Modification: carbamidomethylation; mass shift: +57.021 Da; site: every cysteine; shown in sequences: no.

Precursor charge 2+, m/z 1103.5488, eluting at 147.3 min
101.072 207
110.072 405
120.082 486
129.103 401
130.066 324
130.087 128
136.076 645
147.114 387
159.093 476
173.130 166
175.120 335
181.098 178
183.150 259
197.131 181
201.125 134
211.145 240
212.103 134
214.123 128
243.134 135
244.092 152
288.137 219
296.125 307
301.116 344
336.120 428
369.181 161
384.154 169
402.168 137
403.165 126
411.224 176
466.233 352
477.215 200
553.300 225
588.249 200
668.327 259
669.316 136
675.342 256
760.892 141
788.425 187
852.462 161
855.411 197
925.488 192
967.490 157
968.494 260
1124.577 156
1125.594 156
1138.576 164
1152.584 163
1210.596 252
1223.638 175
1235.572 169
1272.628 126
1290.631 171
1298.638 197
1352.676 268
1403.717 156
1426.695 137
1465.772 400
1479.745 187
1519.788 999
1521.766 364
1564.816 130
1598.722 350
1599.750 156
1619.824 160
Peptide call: WTDGQVPLVNEWIEQTYK - firm
Precursor mass error: +4.0 ppm; Cleavages seen: 9 of 17; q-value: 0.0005; Protein match: UBX domain-containing protein (CAALFM_C107390WA, Q59WE0); Species: Candida albicans; Observed mass: 2205.083 Da
Annotated peaks: 101.072 -> immonium Q, 129.103 -> y1-H2O, 130.087 -> y1-NH3, 136.076 -> immonium Y, 147.114 -> y1, 159.093 -> immonium W, 288.137 -> b2, 301.116 -> int. DGQ, 403.165 -> b3, 411.224 -> y3, 553.300 -> int. PLVNE, 588.249 -> b5, 668.327 -> y5, 669.316 -> b6-H2O, 967.490 -> y7, 1210.596 -> y9, 1519.788 -> y12, 1521.766 -> b13-NH3

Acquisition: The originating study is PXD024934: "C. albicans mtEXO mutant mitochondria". Biological source: Candida albicans. The sample: material: isolated mitochondria; extract: FASP trypsin digest. Digestion protease: trypsin. Instrument: LTQ Orbitrap Elite (fragmentation by HCD).